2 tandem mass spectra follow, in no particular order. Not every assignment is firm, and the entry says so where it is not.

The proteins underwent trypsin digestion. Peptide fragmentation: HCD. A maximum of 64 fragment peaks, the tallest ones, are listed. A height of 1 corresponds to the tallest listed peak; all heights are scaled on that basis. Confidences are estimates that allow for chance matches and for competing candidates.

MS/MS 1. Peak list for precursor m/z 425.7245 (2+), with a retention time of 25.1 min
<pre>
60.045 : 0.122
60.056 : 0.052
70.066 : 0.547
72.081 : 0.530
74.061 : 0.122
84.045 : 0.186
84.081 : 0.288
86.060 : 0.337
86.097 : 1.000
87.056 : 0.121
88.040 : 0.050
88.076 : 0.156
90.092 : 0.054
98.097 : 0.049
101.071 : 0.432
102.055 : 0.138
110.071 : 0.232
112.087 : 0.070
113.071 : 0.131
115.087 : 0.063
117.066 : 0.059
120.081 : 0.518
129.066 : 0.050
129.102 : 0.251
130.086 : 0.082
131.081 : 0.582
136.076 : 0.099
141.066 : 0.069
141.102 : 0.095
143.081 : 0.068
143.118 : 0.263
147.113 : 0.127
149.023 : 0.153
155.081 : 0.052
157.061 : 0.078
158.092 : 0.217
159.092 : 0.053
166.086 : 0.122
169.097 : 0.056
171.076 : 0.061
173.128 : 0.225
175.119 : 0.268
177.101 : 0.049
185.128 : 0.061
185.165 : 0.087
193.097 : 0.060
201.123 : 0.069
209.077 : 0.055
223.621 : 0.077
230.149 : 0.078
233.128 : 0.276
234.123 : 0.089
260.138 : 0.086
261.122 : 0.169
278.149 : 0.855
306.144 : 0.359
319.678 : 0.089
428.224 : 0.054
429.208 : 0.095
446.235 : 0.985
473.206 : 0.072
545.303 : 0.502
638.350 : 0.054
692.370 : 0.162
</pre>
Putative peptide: (+57.02)-TFVPSSR
Est. probability: 80%
Peak labels: 175.12 y(1); 446.24 y(4); 223.62 y(4) 2+; 545.30 y(5); 692.37 y(6); 306.14 b(2); 158.09 y(1)-NH3; 428.22 y(4)-H2O; 429.21 y(4)-NH3; 131.08 a(1); 278.15 a(2); 60.05 immonium S; 70.07 immonium P; 72.08 immonium V; 74.06 immonium T; 112.09 immonium R-NH3; 120.08 immonium F

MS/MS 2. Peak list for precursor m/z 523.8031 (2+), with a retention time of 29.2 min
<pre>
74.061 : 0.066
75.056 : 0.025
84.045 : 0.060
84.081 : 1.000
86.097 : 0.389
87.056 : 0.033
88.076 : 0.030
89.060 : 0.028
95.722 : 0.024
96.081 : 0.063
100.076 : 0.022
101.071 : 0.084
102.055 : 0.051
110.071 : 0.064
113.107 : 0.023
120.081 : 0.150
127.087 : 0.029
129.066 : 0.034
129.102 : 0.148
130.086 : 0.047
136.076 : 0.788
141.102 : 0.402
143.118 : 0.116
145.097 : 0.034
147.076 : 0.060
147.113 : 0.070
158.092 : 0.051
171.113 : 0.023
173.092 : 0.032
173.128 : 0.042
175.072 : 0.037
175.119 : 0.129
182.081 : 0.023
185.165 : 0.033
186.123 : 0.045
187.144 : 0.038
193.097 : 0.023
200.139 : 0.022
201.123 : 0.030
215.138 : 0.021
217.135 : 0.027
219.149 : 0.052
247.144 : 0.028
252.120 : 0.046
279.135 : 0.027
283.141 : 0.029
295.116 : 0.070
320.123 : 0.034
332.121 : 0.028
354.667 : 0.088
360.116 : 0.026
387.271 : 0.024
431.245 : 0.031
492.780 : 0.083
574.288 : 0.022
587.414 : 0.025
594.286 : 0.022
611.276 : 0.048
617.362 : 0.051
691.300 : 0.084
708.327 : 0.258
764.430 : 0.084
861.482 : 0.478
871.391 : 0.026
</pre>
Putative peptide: (+57.02)-KPFTEVIR
Est. probability: 80%
Also possible: K(+57.02)PFTEVIR - 10%
The doubt is over which residue is modified.
Peak labels for the first candidate: 175.12 y(1); 387.27 y(3); 617.36 y(5); 764.43 y(6); 861.48 y(7); 431.25 y(7) 2+; 186.12 b(1); 158.09 y(1)-NH3; 574.29 internal PFTEV; 74.06 immonium T; 84.05 immonium E-H2O; 84.08 immonium K-NH3; 86.10 immonium L/I; 102.06 immonium E; 120.08 immonium F